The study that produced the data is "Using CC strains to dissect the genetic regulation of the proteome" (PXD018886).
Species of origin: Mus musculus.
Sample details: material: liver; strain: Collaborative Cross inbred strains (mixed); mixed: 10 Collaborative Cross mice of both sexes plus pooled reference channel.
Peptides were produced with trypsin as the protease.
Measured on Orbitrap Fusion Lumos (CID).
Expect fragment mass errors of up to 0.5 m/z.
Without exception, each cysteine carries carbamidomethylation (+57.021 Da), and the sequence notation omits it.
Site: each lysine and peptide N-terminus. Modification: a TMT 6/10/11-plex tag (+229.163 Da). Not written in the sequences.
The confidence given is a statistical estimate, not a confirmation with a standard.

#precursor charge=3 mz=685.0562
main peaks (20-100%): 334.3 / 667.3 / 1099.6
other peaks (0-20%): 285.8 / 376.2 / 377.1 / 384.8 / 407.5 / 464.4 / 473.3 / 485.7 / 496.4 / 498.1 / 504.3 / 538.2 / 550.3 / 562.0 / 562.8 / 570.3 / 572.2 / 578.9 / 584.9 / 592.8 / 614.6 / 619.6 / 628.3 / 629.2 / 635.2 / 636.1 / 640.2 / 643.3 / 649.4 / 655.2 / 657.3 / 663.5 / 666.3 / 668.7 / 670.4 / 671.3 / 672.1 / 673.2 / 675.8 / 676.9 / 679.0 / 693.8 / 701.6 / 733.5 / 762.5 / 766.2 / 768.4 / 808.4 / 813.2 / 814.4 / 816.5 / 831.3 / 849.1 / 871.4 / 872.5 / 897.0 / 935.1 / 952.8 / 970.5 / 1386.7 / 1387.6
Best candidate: DNLLWVEWTPPPK
Match confidence: 99%
Share of listed intensity explained: 59%
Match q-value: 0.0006
Species: Mus musculus
Observed mass: 2052.147 Da
Annotated peaks: 285.8 y3++, 334.3 y4++, 376.2 y1, 384.8 y5++, 473.3 y2, 485.7 b6++, 550.3 b7++, 570.3 y3, 572.2 b3, 643.3 b8++, 649.4 y4-H2O, 667.3 y4, 675.8 y9-H2O++, 693.8 b9++, 768.4 y5, 871.4 b5, 872.5 b5 iso1, 970.5 b6, 1099.6 b7, 1386.7 b9, 1387.6 b9 iso1